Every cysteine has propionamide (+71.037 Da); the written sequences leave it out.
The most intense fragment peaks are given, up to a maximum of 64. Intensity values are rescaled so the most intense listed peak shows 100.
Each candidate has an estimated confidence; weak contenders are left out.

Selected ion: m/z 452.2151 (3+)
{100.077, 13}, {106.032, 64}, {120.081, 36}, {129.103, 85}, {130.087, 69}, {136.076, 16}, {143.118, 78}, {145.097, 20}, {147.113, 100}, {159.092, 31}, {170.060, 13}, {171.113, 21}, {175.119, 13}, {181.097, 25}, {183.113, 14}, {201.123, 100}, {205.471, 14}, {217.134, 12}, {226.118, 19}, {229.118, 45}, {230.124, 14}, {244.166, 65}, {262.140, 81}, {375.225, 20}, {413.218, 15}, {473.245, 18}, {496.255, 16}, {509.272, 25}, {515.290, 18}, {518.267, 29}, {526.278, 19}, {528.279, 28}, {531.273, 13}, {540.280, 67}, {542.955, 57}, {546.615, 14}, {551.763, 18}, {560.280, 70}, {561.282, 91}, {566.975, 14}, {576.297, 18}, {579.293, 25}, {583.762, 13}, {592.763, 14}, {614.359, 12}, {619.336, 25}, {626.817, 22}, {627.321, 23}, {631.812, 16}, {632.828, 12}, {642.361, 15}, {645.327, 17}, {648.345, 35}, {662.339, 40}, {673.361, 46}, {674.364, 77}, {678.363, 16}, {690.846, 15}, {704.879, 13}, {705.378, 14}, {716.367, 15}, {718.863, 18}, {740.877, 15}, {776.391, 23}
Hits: {"AVEDDFVEM(+15.99)RK": "confident, 99%"}
Mods: oxidation on M9; Mass error: +0.0 ppm; Bond coverage: 5 of 10; Protein: Mini-chromosome maintenance complex-binding protein (MCMBP, Q9BTE3); Position in protein: 572-582; Taxon: Homo sapiens; Measured neutral mass: 1353.623 Da; Residues whose order the peaks leave open: A1-V2, E3-D5, E8-R10
What each peak is: 120.08 (immonium F), 129.10 (y1-H2O), 130.09 (y1-NH3), 143.12 (a2), 147.11 (y1), 171.11 (b2), 413.22 (y6++), 561.28 (y4-H2O), 579.29 (y4), 583.76 (y9-H2O++), 592.76 (y9++), 614.36 (y5-CH4SO), 678.36 (y5)

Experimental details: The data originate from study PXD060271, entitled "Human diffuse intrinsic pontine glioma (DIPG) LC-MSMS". The sample analysed here came from Homo sapiens. Protease used: trypsin. Spectra from Q Exactive HF, fragmentation method HCD.